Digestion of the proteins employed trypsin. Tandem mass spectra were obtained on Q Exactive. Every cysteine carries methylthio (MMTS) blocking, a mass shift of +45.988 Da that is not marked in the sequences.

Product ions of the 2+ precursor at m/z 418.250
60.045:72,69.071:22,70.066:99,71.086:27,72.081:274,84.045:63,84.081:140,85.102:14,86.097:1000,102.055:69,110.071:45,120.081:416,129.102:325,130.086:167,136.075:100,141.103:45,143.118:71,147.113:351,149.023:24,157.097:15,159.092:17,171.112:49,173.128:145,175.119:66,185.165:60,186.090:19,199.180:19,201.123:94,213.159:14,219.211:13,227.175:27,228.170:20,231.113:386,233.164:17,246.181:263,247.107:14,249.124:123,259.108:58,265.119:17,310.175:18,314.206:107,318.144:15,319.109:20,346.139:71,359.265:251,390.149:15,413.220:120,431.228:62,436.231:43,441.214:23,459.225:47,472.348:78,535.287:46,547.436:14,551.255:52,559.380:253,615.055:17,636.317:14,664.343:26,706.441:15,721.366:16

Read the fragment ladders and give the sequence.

Neutral mass 834.485 Da (precursor m/z 418.250, 2+).

y series (read from the C-terminus; start 19.018, water plus a proton):
y1 147.113: +128.095 = K
y2 246.181: +99.068 = V
y3 359.265: +113.084 = L/I
y4 472.348: +113.083 = L/I
y5 559.380: +87.032 = S
Final y -> MH+: 276.11 = perhaps E + F (order unknown)

Together the steps give [276.11]SLLVK, with each open stretch written as its mass. L stands for leucine or isoleucine, which have the same mass.

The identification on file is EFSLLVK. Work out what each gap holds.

276.11 Da is EF, whose residues add up to 276.111.
Total: 834.485 Da calculated, 834.485 Da from the precursor.

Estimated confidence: 99%
Peak annotations:
ion	m/z
imm. S	60.045
imm. V	72.081
imm. E-H2O	84.045
imm. K-NH3	84.081
imm. L/I	86.097
a1	102.055
imm. F	120.081
y1-H2O	129.102
y1-NH3	130.086
y1	147.113
internal SL-CO	173.128
internal LV-CO	185.165
internal LL-CO	199.180
internal SL	201.123
internal LV	213.159
internal LL	227.175
y2-H2O	228.170
y2	246.181
a2	249.124
b2-H2O	259.108
internal SLL	314.206
b3-H2O	346.139
y3	359.265
b4-H2O	459.225
y4	472.348
y5	559.380